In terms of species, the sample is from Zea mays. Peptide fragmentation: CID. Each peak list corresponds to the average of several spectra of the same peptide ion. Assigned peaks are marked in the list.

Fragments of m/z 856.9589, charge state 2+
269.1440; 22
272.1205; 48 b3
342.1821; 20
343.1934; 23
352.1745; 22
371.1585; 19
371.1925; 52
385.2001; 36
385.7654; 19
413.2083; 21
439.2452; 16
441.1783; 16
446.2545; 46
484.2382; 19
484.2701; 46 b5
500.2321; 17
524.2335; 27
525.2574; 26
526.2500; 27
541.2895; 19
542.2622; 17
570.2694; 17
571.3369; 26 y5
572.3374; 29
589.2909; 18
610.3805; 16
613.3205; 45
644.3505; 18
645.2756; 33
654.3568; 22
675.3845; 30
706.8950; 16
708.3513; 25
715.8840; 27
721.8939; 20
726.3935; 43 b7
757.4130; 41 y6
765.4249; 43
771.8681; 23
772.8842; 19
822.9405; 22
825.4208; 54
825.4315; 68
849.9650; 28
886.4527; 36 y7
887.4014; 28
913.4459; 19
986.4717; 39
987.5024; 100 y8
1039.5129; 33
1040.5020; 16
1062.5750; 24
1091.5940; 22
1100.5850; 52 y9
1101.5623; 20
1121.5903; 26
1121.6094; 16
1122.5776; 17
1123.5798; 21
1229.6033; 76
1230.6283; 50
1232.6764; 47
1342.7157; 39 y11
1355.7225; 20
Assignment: AEAVIEITEWVEVPK (99%)
Mods: none | Formula: C79H125N17O25 | Calculated mass: 1711.9033 Da | Matched intensity: 22% | Bond coverage: 8 of 14